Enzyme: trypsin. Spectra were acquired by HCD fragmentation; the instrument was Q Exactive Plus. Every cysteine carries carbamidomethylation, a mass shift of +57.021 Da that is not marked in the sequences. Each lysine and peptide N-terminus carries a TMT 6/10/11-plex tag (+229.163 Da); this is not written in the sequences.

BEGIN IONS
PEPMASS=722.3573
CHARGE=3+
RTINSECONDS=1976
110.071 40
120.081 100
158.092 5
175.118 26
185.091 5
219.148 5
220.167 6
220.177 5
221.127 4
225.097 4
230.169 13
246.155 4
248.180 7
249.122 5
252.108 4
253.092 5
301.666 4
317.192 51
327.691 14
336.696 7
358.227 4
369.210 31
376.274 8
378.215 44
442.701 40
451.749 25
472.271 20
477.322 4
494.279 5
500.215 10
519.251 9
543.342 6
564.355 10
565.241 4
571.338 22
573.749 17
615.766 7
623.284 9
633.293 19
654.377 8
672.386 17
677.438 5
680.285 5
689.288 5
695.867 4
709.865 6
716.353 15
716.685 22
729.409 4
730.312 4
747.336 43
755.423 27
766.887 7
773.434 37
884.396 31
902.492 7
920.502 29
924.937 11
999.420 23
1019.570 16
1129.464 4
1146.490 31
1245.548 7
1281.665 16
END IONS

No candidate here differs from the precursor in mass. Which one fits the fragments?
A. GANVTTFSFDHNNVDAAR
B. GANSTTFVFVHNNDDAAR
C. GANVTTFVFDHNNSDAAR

C, that is, GANVTTFVFDHNNSDAAR. Count of matched b and y ions: 13 for A, 7 for B and 25 for C.

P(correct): 0.99
Peak identities:
- 110.071: immonium H
- 120.081: immonium F
- 158.092: y1-17
- 175.118: y1
- 221.127: internal TF-28
- 225.097: internal DH-28
- 230.169: whole tag
- 246.155: y2
- 249.122: internal TF
- 252.108: internal HN
- 253.092: internal DH
- 317.192: y3
- 358.227: b2
- 442.701: y8^2+
- 472.271: b3
- 500.215: y9^2+
- 519.251: y5
- 543.342: a4
- 571.338: b4
- 573.749: y10^2+
- 623.284: y11^2+
- 633.293: y6
- 654.377: b5-18
- 672.386: b5
- 709.865: b11^2+
- 716.353: p-18^3+
- 716.685: p-17^3+
- 730.312: y7-17
- 747.336: y7
- 755.423: b6-18
- 766.887: b12^2+
- 773.434: b6
- 884.396: y8
- 902.492: b7-18
- 920.502: b7
- 924.937: b15^2+
- 999.420: y9
- 1019.570: b8
- 1129.464: y10-17
- 1146.490: y10
- 1245.548: y11
- 1281.665: b10